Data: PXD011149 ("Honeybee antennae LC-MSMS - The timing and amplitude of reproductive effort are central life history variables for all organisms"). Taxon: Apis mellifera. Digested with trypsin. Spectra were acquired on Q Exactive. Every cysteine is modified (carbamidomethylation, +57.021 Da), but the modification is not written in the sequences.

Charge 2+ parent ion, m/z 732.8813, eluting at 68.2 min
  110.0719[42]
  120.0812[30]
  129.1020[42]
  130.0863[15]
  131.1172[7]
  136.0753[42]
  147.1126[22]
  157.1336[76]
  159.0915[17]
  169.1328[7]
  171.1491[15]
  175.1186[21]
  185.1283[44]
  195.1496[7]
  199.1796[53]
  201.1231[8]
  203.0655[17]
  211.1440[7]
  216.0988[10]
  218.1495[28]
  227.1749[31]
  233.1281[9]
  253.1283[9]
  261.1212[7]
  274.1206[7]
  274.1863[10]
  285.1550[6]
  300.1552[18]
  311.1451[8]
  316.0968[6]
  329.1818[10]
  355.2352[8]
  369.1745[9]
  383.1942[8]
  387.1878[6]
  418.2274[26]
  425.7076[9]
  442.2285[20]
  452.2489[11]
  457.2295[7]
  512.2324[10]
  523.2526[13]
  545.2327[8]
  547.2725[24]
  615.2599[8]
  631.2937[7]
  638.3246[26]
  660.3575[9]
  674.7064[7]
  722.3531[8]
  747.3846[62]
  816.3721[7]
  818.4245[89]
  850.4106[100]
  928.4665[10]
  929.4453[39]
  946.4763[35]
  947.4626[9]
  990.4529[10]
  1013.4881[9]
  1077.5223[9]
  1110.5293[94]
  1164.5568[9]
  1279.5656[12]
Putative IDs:
* LLQPYPDWSFAK: 99%
Modifications: none
Calculated monoisotopic mass: 1463.7449 Da
Backbone bonds with an ion: 7 of 11
Observed mass: 1463.748 Da
Order not shown by the fragments: P4-Y5, P6-D7, S9-F10
Peak identities: 120.0812 (imm F), 129.1020 (y1-18), 130.0863 (y1-17), 136.0753 (imm Y), 147.1126 (y1), 159.0915 (imm W), 199.1796 (a2), 201.1231 (y2-17), 218.1495 (y2), 227.1749 (b2), 355.2352 (b3), 425.7076 (y7^2+), 452.2489 (y4), 638.3246 (y5), 850.4106 (y7), 1110.5293 (y9)
Looks chimeric with: ALDSMQASLEAEAK (2+, m/z 732.36): 185.1283 (b2), 300.1552 (b3), 387.1878 (b4), 418.2274 (y4), 547.2725 (y5), 660.3575 (y6), 747.3846 (y7), 818.4245 (y8), 946.4763 (y9), 1077.5223 (y10), 1164.5568 (y11)